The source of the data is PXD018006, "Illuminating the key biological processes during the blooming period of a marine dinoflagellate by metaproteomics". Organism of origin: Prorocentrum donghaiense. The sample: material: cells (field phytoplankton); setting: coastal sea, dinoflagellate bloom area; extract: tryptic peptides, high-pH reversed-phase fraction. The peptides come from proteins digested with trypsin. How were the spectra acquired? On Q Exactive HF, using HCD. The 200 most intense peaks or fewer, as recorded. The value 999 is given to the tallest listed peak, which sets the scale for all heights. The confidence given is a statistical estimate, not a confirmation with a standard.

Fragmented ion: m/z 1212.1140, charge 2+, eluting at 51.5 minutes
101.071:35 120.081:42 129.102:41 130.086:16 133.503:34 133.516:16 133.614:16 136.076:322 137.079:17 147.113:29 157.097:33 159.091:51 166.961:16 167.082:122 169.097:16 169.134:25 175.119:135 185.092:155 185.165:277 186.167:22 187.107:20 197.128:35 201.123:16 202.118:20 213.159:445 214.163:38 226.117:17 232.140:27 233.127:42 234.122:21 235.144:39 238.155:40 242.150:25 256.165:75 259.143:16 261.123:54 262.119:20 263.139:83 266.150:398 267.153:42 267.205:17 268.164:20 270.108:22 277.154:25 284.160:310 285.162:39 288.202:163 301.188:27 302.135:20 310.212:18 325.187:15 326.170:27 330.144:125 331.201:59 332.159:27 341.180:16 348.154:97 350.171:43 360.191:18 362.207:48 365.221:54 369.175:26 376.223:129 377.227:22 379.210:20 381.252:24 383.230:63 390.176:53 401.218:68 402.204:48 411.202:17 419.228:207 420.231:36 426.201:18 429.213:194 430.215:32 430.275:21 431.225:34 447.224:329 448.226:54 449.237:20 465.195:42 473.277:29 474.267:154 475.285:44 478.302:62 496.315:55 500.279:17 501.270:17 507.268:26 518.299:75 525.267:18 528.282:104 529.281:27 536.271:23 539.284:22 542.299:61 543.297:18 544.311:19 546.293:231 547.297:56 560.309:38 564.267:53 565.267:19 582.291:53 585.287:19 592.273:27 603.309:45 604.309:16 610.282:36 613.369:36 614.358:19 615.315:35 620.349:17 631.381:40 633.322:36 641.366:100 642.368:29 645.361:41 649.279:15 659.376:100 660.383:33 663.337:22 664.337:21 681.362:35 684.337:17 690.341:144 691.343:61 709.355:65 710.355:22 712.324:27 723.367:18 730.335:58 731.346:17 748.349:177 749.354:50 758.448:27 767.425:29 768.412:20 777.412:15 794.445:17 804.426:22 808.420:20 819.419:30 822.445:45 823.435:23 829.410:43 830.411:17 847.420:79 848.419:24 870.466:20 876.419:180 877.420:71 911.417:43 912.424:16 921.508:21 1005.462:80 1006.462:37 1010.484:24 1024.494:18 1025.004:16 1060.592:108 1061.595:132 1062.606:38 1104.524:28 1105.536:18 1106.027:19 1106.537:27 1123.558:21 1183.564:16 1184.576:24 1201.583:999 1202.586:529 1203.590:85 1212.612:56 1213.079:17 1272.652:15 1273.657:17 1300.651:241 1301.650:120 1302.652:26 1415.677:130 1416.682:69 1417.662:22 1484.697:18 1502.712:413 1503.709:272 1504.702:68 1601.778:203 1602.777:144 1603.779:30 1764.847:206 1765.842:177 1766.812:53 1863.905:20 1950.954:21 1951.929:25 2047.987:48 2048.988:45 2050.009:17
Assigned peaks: 1201.583 [y10]; 1202.586 [y10 isotope]; 213.159 [b2]; 1502.712 [y13]; 266.150 [int. PSV-H2O]; 447.224 [int. YPSV]; 136.076 [Imm-Y]; 284.160 [int. PSV]; 185.165 [a2]; 1503.709 [y13 isotope]; 1300.651 [y11]; 546.293 [int. PSVYV]; 1764.847 [y15]; 1601.778 [y14]; 876.419 [y7]; 1765.842 [y15 isotope]; 288.202 [y2]; 185.092 [int. PS]; 474.267 [y4]; 1602.777 [y14 isotope]; 690.341 [y6]; 175.119 [y1]; 1415.677 [y12]; 376.223 [b3]; 330.144 [int. YPS-H2O]; 167.082 [int. PS-H2O]; 1301.650 [y11 isotope]; 641.366 [b6-H2O]; 659.376 [b6]; 348.154 [int. YPS]; 1203.590 [y10 2nd isotope]; 263.139 [int. VY]; 1005.462 [y8]; 877.420 [y7 isotope]; 1416.682 [y12 isotope]; 1504.702 [y13 2nd isotope]; 542.299 [b5-H2O]; 691.343 [y6 isotope]; 547.297 [int. PSVYV isotope]; 261.123 [int. YP]; 448.226 [int. YPSV isotope]; 159.091 [Imm-W]; 362.207 [int. VYV]; 2047.987 [y18]; 2048.988 [y18 isotope]; 603.309 [y5]; 822.445 [b7]; 350.171 [int. SVY]; 465.195 [int. YVSD]; 233.127 [int. YP-CO]; 267.153 [int. PSV-H2O isotope]; 631.381 [a6]; 235.144 [int. VY-CO]; 285.162 [int. PSV isotope]; 214.163 [b2 isotope]; 560.309 [b5]; 1006.462 [y8 isotope]; 633.322 [int. PSVYVS]; 197.128 [int. VP]; 157.097 [int. PS-CO]; 660.383 [b6 isotope]; 1603.779 [y14 2nd isotope]; 642.368 [b6-H2O isotope]; 473.277 [b4]; 1104.524 [y9]; 332.159 [int. SVY-H2O]; 326.170 [int. PVE]; 1302.652 [y11 2nd isotope]; 277.154 [int. IY]; 169.134 [int. VP-CO]; 377.227 [b3 isotope]; 186.167 [a2 isotope]; 804.426 [b7-H2O]; 921.508 [b8]; 1950.954 [y17]; 1123.558 [b10]; 449.237 [int. SVYV]; 1863.905 [y16]; 187.107 [int. SV]; 302.135 [int. VSD]; 1484.697 [y13-H2O]; 1024.494 [y18++]; 1105.536 [y9 isotope]; 137.079 [Imm-Y isotope]; 794.445 [a7]; 604.309 [y5 isotope]; 1025.004 [y18++ isotope]; 1183.564 [y10-H2O]; 169.097 [int. SV-H2O]
Peptide candidates: {"VIYPSVYVSDVPVEWSEGEIR": 0.99}
Molecular formula: C112H167N25O35
Theoretical neutral mass: 2422.2056 Da
Mass error: +3.2 ppm
Explained intensity: 70%
Bonds covered: 18 of 20
From protein: Uncharacterized protein (PCOR1329_LOCUS80540, A0ABN9Y1K1)
Observed mass: 2422.213 Da
Residues whose order the peaks leave open: V1-I2, G18-E19